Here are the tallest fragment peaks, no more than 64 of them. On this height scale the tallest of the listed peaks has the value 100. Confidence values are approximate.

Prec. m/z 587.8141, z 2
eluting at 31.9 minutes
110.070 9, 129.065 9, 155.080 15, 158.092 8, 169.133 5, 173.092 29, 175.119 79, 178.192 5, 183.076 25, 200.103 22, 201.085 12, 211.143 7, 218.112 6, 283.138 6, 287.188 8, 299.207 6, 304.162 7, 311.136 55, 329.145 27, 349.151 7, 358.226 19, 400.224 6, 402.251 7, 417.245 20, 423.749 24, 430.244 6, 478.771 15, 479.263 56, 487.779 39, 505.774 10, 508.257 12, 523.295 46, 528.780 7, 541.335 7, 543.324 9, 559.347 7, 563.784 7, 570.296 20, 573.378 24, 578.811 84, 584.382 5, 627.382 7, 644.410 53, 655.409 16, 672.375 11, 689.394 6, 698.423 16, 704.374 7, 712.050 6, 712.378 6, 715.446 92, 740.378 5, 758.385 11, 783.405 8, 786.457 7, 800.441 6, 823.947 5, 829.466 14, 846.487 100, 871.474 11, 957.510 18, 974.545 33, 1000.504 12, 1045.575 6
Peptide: EAQMAAK(+28.03)LER
Estimated confidence: highly likely
Lower-ranked matches: -
PTMs: dimethylation on K7
Formula: C49H87N15O16S
Bond coverage: 9 of 9
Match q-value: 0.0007
Source protein: Stathmin (Stmn1, P54227)
Residues: 113-122
Organism: Mus musculus
Neutral mass: 1173.614 Da
Matched peaks:
175.12 → y_1
304.16 → y_2
417.25 → y_3
573.38 → y_4
644.41 → y_5
715.45 → y_6
358.23 → y_6(2+)
846.49 → y_7
423.75 → y_7(2+)
974.55 → y_8
487.78 → y_8(2+)
1045.58 → y_9
523.30 → y_9(2+)
201.09 → b_2
329.15 → b_3
758.39 → b_7
871.47 → b_8
1000.50 → b_9
158.09 → y_1-17
400.22 → y_3-17
627.38 → y_5-17
698.42 → y_6-17
829.47 → y_7-17
957.51 → y_8-17
478.77 → y_8-18(2+)
479.26 → y_8-17(2+)
183.08 → b_2-18
311.14 → b_3-18
740.38 → b_7-18
173.09 → a_2
578.81 → prec-18(2+)
200.10 → internal AQ
299.21 → internal AAK(+28.03)

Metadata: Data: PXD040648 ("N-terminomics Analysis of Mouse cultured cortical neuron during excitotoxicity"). Origin (species): Mus musculus. Conditions of this sample: strain: C57BL/6; material: primary cortical neurons (embryonic, 7 days in vitro); medium: neurobasal medium with B27; extract: N-terminal peptide enrichment (TAILS); fraction: fraction 2. Cleaved with trypsin. Setup: LTQ Orbitrap, HCD.